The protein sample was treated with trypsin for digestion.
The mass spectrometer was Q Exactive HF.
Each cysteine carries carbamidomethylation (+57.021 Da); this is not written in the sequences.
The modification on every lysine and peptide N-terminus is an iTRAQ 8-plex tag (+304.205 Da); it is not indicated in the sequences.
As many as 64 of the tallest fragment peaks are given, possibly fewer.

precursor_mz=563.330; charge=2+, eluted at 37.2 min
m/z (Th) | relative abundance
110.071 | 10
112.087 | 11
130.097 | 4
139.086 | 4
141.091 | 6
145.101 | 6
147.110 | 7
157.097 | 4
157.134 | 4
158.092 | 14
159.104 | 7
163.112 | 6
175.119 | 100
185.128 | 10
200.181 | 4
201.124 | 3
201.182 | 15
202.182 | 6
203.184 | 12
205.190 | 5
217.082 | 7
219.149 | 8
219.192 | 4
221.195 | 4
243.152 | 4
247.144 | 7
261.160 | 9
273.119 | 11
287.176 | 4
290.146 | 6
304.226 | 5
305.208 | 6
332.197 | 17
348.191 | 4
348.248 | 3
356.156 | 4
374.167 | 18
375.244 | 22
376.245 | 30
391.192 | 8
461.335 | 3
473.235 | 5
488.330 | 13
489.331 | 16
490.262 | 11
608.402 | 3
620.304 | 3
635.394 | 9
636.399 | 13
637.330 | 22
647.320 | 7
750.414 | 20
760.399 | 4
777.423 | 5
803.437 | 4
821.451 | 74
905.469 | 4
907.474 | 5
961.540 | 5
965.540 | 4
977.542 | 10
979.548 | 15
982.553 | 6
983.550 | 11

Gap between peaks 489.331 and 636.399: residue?
That is a gap of 147.068, so it matches phenylalanine (F) (residue mass 147.068).

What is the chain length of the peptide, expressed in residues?
Its length is 7 residues.

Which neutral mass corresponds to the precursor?
1124.645 Da, calculated as (m/z − 1.00728) × 2.

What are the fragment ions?
imm(R-NH3) 112.087, y1-NH3 158.092, y1 175.119, internal VT 201.124, internal TD 217.082, internal FV-CO 219.149, internal FV 247.144, internal IF 261.160, y2-NH3 273.119, y2 290.146, internal FVT 348.191, y3-NH3 374.167, b1 376.245, y3 391.192, a2 461.335, y4-NH3 473.235, b2 489.331, y4 490.262, a3 608.402, y5-NH3 620.304, b3 636.399, y5 637.330, y6 750.414

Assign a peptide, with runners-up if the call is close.
AIFVTDR
Match probability: 99%